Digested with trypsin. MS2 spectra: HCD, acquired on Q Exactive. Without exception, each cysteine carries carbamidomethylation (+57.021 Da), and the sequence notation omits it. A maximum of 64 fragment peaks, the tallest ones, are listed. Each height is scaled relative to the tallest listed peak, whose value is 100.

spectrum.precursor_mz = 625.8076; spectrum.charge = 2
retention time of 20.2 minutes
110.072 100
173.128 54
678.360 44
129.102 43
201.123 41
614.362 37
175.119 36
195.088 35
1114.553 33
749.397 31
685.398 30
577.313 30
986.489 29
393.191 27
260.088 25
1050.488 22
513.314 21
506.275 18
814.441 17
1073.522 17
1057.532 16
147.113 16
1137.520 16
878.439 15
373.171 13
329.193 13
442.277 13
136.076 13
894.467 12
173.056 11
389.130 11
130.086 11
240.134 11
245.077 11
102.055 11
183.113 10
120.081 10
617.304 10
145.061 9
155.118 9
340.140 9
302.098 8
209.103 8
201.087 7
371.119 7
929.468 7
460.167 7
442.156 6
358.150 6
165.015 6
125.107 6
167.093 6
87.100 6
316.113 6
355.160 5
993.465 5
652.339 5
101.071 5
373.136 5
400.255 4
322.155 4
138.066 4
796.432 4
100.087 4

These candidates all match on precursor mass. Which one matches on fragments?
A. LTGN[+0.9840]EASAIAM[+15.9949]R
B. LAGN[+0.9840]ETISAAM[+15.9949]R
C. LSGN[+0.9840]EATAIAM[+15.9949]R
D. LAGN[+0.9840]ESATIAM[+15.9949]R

C: LSGN[+0.9840]EATAIAM[+15.9949]R.

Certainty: 99%
Interpreted peaks: 102.06 -> E immonium | 173.13 -> a2 | 175.12 -> y1 | 183.11 -> b2-18 | 201.12 -> b2 | 240.13 -> b3-18 | 260.09 -> internal SGN[+0.9840] | 302.10 -> internal GN[+0.9840]E | 316.11 -> internal N[+0.9840]EA | 322.16 -> y2 | 329.19 -> y3-64 | 355.16 -> b4-18 | 373.14 -> internal GN[+0.9840]EA | 373.17 -> b4 | 389.13 -> internal SGN[+0.9840]E | 393.19 -> y3 | 442.28 -> y4-64 | 506.28 -> y4 | 513.31 -> y5-64 | 577.31 -> y5 | 614.36 -> y6-64 | 678.36 -> y6 | 685.40 -> y7-64 | 749.40 -> y7 | 814.44 -> y8-64 | 878.44 -> y8 | 929.47 -> y9-64 | 986.49 -> y10-64 | 993.47 -> y9 | 1050.49 -> y10 | 1073.52 -> y11-64 | 1137.52 -> y11